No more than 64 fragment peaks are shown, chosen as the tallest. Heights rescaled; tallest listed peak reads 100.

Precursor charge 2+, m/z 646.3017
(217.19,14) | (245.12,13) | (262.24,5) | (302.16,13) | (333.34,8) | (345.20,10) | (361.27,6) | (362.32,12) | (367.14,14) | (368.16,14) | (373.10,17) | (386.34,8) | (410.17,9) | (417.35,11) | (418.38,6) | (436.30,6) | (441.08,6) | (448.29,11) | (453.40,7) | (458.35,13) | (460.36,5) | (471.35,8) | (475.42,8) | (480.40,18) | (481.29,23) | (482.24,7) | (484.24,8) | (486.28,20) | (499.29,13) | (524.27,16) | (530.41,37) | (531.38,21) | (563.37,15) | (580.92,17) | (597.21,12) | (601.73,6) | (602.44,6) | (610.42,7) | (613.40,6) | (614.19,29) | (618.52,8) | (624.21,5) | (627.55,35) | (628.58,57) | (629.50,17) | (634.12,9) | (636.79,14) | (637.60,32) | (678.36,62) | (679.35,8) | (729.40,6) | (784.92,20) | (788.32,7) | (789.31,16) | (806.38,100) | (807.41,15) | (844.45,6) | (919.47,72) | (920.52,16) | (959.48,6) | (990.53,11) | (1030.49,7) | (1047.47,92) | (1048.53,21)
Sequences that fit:
1. MLGALQDDDASR (very high)
Formula: C51H86N16O21S; Calculated monoisotopic mass: 1290.5874 Da; Error: +1.1 ppm; Backbone bonds with an ion: 10 of 11; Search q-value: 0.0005
Peak identities: 217.19 -> a2 | 245.12 -> b2 | 262.24 -> y2 | 302.16 -> b3 | 333.34 -> y3 | 345.20 -> a4 | 373.10 -> b4 | 448.29 -> y4 | 458.35 -> a5 | 460.36 -> y8 2+ | 486.28 -> b5 | 524.27 -> y10 2+ | 563.37 -> y5 | 580.92 -> y11 2+ | 637.60 -> p-H2O 2+ | 678.36 -> y6 | 679.35 -> y6 M+1 | 729.40 -> b7 | 788.32 -> y7-H2O | 789.31 -> y7-NH3 | 806.38 -> y7 | 807.41 -> y7 M+1 | 844.45 -> b8 | 919.47 -> y8 | 920.52 -> y8 M+1 | 959.48 -> b9 | 990.53 -> y9 | 1047.47 -> y10 | 1048.53 -> y10 M+1

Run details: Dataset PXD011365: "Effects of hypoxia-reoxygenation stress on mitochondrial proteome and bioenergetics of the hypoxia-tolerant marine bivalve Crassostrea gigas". Species of origin: Magallana gigas. Conditions of this sample: material: gill mitochondria. Cleavage enzyme: trypsin. Fragmentation by CID. Fragments were measured at unit resolution, so match them within 0.5 m/z.